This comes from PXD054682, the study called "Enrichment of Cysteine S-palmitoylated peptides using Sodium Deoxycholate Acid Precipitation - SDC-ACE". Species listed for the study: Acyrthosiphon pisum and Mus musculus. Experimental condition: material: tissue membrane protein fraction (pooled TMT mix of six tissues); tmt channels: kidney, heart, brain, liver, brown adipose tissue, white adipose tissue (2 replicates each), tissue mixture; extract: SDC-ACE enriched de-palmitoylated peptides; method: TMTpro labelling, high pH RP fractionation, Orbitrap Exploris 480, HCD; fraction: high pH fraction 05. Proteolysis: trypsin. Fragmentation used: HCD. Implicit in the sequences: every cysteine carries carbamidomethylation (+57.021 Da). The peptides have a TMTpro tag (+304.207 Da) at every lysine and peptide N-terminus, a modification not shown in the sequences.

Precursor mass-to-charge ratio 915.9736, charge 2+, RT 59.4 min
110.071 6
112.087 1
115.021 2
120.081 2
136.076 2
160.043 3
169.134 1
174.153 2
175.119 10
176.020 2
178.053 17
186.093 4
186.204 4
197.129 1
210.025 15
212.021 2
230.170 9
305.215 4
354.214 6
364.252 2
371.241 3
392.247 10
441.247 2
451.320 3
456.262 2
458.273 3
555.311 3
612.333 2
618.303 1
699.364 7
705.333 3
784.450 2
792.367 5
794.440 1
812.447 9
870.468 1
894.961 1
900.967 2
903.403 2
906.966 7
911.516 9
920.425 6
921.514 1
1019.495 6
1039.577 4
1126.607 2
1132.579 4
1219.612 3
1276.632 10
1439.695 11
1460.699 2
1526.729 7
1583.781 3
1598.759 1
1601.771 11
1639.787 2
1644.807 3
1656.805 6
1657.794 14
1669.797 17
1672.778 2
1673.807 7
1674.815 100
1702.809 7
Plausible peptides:
1) SYGSLVQSSCSPVR	0.99
Chemical formula: C71[13C]7H128N20[15N]2O26S
Mass error: +3.3 ppm
Matched intensity: 36%
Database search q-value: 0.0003
Protein match: LysM and putative peptidoglycan-binding domain-containing protein 1 (Lysmd1, Q9D0E3)
Protein's organism: Mus musculus
Residues whose order the peaks leave open: P12-V13
Fragment assignments:
| m/z | ion |
|---|---|
| 175.119 | y1 |
| 371.241 | y3 |
| 458.273 | y4 |
| 618.303 | y5 |
| 705.333 | y6 |
| 792.367 | y7 |
| 920.425 | y8 |
| 1019.495 | y9 |
| 1132.579 | y10 |
| 1219.612 | y11 |
| 1276.632 | y12 |
| 1439.695 | y13 |
| 392.247 | b1 |
| 555.311 | b2 |
| 612.333 | b3 |
| 699.364 | b4 |
| 812.447 | b5 |
| 911.516 | b6 |
| 1039.577 | b7 |
| 1126.607 | b8 |
| 1460.699 | b11 |
| 354.214 | y3-NH3 |
| 441.247 | y4-NH3 |
| 903.403 | y8-NH3 |
| 794.440 | b5-H2O |
| 1639.787 | b13-NH3 |
| 364.252 | a1 |
| 784.450 | a5 |
| 906.966 | precursor-H2O(2+) |
| 112.087 | R-NH3 immonium |
| 136.076 | Y immonium |
| 305.215 | intact tag |